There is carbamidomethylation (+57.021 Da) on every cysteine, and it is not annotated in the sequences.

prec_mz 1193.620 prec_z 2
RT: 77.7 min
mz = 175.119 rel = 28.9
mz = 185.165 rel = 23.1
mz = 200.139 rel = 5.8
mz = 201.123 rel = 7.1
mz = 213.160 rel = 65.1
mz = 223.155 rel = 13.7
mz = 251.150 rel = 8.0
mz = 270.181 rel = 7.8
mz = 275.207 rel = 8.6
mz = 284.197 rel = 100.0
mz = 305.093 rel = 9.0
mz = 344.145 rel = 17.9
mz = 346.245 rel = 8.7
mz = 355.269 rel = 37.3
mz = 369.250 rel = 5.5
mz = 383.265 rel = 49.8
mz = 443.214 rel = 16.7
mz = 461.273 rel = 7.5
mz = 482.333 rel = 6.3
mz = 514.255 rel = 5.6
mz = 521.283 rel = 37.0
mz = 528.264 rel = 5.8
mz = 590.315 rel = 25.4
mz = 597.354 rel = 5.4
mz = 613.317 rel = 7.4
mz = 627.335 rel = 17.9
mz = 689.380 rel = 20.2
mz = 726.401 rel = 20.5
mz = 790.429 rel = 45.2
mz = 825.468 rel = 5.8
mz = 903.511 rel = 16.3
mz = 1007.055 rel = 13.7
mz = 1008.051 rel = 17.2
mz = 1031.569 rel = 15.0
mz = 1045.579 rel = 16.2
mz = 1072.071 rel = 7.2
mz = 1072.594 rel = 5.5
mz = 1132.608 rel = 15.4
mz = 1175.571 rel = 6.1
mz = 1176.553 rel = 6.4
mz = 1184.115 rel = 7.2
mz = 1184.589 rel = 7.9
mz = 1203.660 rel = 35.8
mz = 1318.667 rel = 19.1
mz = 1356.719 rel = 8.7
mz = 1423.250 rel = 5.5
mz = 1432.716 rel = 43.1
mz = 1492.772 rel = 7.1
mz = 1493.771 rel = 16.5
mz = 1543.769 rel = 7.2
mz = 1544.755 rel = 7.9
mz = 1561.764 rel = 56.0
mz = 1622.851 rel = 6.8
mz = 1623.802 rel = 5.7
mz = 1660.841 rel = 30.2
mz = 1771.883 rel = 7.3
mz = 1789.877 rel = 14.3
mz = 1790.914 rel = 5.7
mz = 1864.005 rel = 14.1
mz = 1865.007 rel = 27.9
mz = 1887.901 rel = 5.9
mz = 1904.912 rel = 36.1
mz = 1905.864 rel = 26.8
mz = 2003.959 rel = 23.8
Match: VLAVVDT(+27.99)VENDATQITVEDAKK
Confidence: 90%
Modifications: formylation on T7; Calculated monoisotopic mass: 2385.2275 Da; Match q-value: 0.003; Precursor neutral mass: 2385.225 Da; Order not shown by the fragments: V1-L2
Marked peaks: 284.197 = b3; 213.160 = b2; 1561.764 = y14; 383.265 = b4; 790.429 = y7; 1432.716 = y13; 355.269 = a4; 1904.912 = y17; 1203.660 = y11; 1660.841 = y15; 590.315 = y5; 2003.959 = y18; 185.165 = a2; 726.401 = b7; 689.380 = y6; 1318.667 = y12; 344.145 = int(VDT(+27.99)); 443.214 = int(VVDT(+27.99)); 903.511 = y8; 1132.608 = y10; 1031.569 = y9; 1789.877 = y16; 346.245 = y3; 275.207 = y2; 1544.755 = y14-NH3; 270.181 = int(AVV); 461.273 = y4; 1771.883 = y16-H2O; 1543.769 = y14-H2O; 201.123 = int(TV); 482.333 = b5; 1887.901 = y17-NH3; 200.139 = int(AK); 825.468 = b8; 597.354 = b6

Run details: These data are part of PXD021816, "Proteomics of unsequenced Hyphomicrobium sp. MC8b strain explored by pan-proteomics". The sample is from Hyphomicrobium sp. MC8b. Recorded for this sample: strain: MC8b; material: cells; medium: mineral minimal medium; time: exponential phase; genome: PRJEB40967. The protease here was trypsin. The spectra were recorded on Q Exactive HF.